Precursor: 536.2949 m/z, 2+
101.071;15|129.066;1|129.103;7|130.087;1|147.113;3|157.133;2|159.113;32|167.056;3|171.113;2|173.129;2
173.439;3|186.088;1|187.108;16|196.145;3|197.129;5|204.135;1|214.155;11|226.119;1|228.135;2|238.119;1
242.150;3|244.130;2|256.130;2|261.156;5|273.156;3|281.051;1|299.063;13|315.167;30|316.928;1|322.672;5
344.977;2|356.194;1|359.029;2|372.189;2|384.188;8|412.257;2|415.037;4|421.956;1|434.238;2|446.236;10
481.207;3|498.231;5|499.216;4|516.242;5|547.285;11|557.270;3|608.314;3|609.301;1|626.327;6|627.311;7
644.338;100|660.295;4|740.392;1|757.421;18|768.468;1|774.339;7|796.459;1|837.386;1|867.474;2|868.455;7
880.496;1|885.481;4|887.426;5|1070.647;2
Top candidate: SVQIPTGQNK (firm, 99%)
Modifications: none | Intensity explained: 77% | Cleavages seen: 7 of 9 | Protein match: Separin (ESPL1, Q14674) | Residues: 1738-1747 | Order not fixed by the main ion series: S1-V2, G7-Q8
Annotated peaks: {"644.34": "y6", "159.11": "a2", "315.17": "b3", "757.42": "y7", "187.11": "b2", "101.07": "Q immonium", "547.29": "y5", "214.16": "internal QI-CO", "446.24": "y4", "384.19": "internal PTGQ", "627.31": "y6-NH3", "868.46": "y8-NH3", "129.10": "y1-H2O", "626.33": "y6-H2O", "322.67": "y6++", "498.23": "internal PTGQN", "261.16": "y2", "885.48": "y8", "242.15": "internal QI", "147.11": "y1", "256.13": "internal PTG", "867.47": "y8-H2O", "244.13": "y2-NH3", "372.19": "y3-NH3", "228.14": "internal VQ", "434.24": "y8-H2O++", "238.12": "internal PTG-H2O", "130.09": "y1-NH3", "186.09": "internal GQ", "740.39": "y7-NH3"}

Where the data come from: The specimen is from Homo sapiens. The peptides under study were measured in the absence of a protease digestion step. Instrument | Orbitrap Fusion.